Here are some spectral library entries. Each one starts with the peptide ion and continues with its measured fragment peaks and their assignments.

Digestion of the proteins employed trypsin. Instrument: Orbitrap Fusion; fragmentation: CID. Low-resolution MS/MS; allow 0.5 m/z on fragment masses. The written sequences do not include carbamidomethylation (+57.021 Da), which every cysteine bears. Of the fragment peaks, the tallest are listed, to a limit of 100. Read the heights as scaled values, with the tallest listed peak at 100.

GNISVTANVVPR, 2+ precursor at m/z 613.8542
213.01 8
272.17 100 y2+
273.17 9
286.14 10
287.15 13
340.20 12
357.04 8
371.30 70 y3+
372.22 23 b4+
384.16 14
436.33 8
453.21 27
454.29 11
469.40 8
470.34 11 y4+
471.24 19 b5+
491.92 95
492.60 8
497.33 24
500.08 8
524.25 9
525.41 13
527.54 9
528.54 25
533.24 9
538.20 15
552.46 8
553.93 18
555.22 9
556.62 17
558.02 8
559.89 12
560.72 9
564.62 9
572.06 11
574.03 9
575.55 14
576.27 10
580.40 10
582.42 10
583.38 9
584.37 33 y5+
585.46 18
587.56 16
588.44 10
589.88 11
590.69 15
591.69 21
592.98 19
596.10 39
597.32 16
598.34 11
599.68 14
601.28 13
602.20 26
603.20 14
604.58 65 p-H2O++
605.45 57
606.99 15
607.73 12
619.97 8
643.33 9 b7+
655.52 23
658.79 10
660.13 14
666.96 17
675.31 11
684.73 22
725.67 16
726.59 13
727.62 23
728.71 10
747.85 10
750.13 12
756.39 96 y7+
757.35 34
758.48 8
761.53 14
773.35 9
782.73 10
790.44 23
791.35 20
792.19 12
806.52 25
825.56 9
838.59 18
839.48 32 b9-NH3+
840.43 14 b9-NH3+ iso1
842.42 9
855.55 28 y8+
856.59 48 b9+
857.45 12 b9+ iso1
920.42 8
937.52 15 b10-H2O+
938.54 28 b10-NH3+
939.41 12 b10-NH3+ iso1
942.52 25 y9+
943.50 18 y9+ iso1
955.57 73 b10+
956.50 21 b10+ iso1
ID confidence: high

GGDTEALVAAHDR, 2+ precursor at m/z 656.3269
239.24 7
268.32 8
341.15 8
354.10 7
392.30 8
395.99 11
401.13 7
412.48 10
427.16 59 y3+
428.36 15 y3+ iso1
441.72 18
450.94 7
465.21 7
467.81 10
473.03 9
491.17 10
493.05 7
495.34 11
498.33 53 y4+
499.17 13 y4+ iso1
509.31 11
514.06 12
517.36 7
519.16 8
524.28 11
526.80 10
531.86 7
534.86 12
541.80 26 y10++
544.69 11
545.42 9
551.10 9
556.85 16
557.75 8
560.49 7
569.32 99 y5+
570.31 18 y5+ iso1
579.39 7
586.80 18
591.44 14
592.24 12
594.05 11
595.11 10
598.94 32
599.96 87
600.95 8
603.51 42
611.62 22
612.64 8
614.80 18
618.01 15
621.26 28
622.08 14
623.16 18
624.40 31
626.77 52
627.60 63
628.30 16
631.03 18
635.80 25
638.38 76
639.29 75
640.17 39
642.56 13
644.22 24 b7+
647.56 100 p-H2O++
648.26 9
668.38 67 y6+
669.40 12 y6+ iso1
687.01 7
687.82 9
689.54 7
698.36 7
721.93 7
725.40 11 b8-H2O+
739.15 13
741.91 7
743.31 24 b8+
757.53 7
776.46 7
781.47 37 y7+
782.31 13 y7+ iso1
801.88 13
803.52 9
806.09 13
811.98 7
812.81 13
814.35 12 b9+
822.68 11
824.36 7
827.44 9
848.27 10
852.50 29 y8+
863.42 13
867.49 10 b10-H2O+
877.41 12
931.88 11
977.48 7
1038.47 11
1138.53 11
ID confidence: high

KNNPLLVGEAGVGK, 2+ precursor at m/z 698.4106
243.02 11 b2+
293.83 11
357.18 20 b3+
375.20 64
417.29 19
431.27 30 y5+
432.40 12 y5+ iso1
453.17 13
493.97 14
502.58 12
504.22 13
535.07 11
553.19 15
561.32 27
564.28 11
569.25 15
575.66 10
577.23 21
578.02 13
584.23 15
587.49 17
590.60 15
600.77 30
602.37 44
603.47 12
610.75 11
615.43 20
617.46 89 y7+
618.42 60
624.08 17
625.62 13
632.27 13
637.66 11
638.74 19
647.20 31
649.95 12
652.33 15
654.23 23
656.05 20
657.03 18
657.99 14
660.70 29
662.33 32 b6-H2O+
663.08 33
664.22 21
666.35 100
667.42 22
668.31 16
669.03 12
670.12 26
671.55 33
673.10 67
674.41 16
676.45 30
680.21 24
680.87 28
681.48 52
686.96 21
687.90 42
688.56 19
689.84 94 p-H2O++
705.44 15
716.46 61 y8+
717.40 39
733.51 16
734.40 14
736.44 11
775.24 12
779.58 47 b7+
780.38 11 b7+ iso1
784.78 11
788.48 26
792.05 10
805.57 31
829.23 11
830.45 18
840.35 14
847.84 13
851.78 55
870.71 11
873.44 20
877.37 11
884.66 15
886.09 47
895.62 11
907.37 27
929.06 11
965.28 21
966.66 13
989.75 14
994.82 11
1039.75 47 y11+
1040.79 19 y11+ iso1
1152.41 13
1153.62 30 y12+
1172.74 11
1176.62 18
1192.75 22 b12+
1267.78 36 y13+
1268.61 11 y13+ iso1
ID confidence: high

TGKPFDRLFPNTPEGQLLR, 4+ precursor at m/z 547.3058
288.29 9 y2+
290.26 4
351.50 8
365.35 5
389.27 11
401.31 7 y3+
406.98 100 y7++
408.06 4
413.92 8
417.27 3
425.42 3
438.26 7
439.16 3
443.78 13
446.91 3
448.37 15
449.62 6
450.34 3
453.26 5
456.86 60
458.09 4
458.97 15
459.76 6
470.35 14
471.22 5
476.17 12
485.65 19
486.30 8
489.17 4
490.36 3
492.33 5
503.52 4
508.81 3
510.63 4
511.36 5
512.94 8
513.90 6
516.40 4
518.18 20
521.97 5
523.07 7
526.96 50
528.24 17
529.02 14
530.05 14
530.85 5
532.24 40 b9++
533.22 10
534.24 9
535.24 7
535.99 14
537.23 10
538.52 44
539.39 11
562.35 12
576.17 4
586.40 13 y5+
587.42 6 y5+ iso1
589.32 27
590.26 7
591.53 5
601.37 5
612.84 5
615.30 5
618.98 4
622.06 4
627.05 14
628.17 6
633.65 6
637.32 20 b11++
637.95 19
653.16 7
654.28 3
657.55 11
658.59 6
665.58 3
670.03 5
676.55 9
677.46 11
678.64 8
679.57 9
688.12 56 b12++
688.98 18
700.51 5
702.40 7
715.42 8 y6+
716.40 3 y6+ iso1
727.63 4
729.38 26
730.42 11
731.34 3
734.22 4
736.15 3
792.62 3
793.84 4
794.54 4
800.74 5
812.53 19 y7+
813.45 8 y7+ iso1
912.54 10
ID confidence: high